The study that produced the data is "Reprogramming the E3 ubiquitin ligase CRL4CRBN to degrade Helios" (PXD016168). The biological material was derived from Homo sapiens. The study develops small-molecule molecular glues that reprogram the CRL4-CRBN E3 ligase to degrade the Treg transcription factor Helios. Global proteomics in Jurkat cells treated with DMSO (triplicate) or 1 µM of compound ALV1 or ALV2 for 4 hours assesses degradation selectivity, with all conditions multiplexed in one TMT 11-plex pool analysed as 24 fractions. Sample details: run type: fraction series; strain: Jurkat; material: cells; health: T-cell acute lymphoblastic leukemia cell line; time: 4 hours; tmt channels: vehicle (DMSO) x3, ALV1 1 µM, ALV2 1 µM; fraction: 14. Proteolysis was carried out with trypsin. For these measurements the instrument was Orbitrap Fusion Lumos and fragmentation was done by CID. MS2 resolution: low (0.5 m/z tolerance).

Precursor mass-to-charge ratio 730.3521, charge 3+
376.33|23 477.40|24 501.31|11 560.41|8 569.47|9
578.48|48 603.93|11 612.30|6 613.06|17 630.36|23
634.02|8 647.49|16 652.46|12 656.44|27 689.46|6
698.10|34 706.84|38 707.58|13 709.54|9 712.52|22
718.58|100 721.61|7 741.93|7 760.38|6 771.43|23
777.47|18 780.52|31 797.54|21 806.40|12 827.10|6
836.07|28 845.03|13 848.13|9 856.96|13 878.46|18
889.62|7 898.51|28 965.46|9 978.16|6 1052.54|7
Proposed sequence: SENGLEFTSSGSANTETTK(+229.16)
ID confidence: very high, 99%
Close rivals: -
Modifications: a TMT 6/10/11-plex tag on K19; Elemental formula: C87[13C]4H146N23[15N]O38; Monoisotopic mass: 2188.0334 Da; Precursor mass error: +0.5 ppm; Matched intensity: 77%; Bonds covered: 10 of 18; Source protein: Non-selective voltage-gated ion channel VDAC1 (VDAC1, P21796); Location: 35-53; Organism: Homo sapiens; Observed mass: 2188.034 Da
Peak annotations:
mz,ion
376.33,y1
477.40,y2
501.31,b5
560.41,y3-H2O or y9-H2O++
569.47,y9++
578.48,y3
603.93,y10-H2O++
612.30,b6-H2O
613.06,y10++
630.36,b6
647.49,y11-H2O++
656.44,y11++
689.46,y4-H2O
698.10,y12-H2O++
706.84,y12++
707.58,y4
741.93,b15++
760.38,b7-NH3
771.43,y13-H2O++
777.47,b7
780.52,y13++
797.54,b16-H2O++
806.40,b16++
836.07,y14-H2O++
845.03,y14++
848.13,b17-H2O++
856.96,b17++
878.46,b8
898.51,b18-H2O++
965.46,b9
978.16,y17-H2O++
1052.54,b10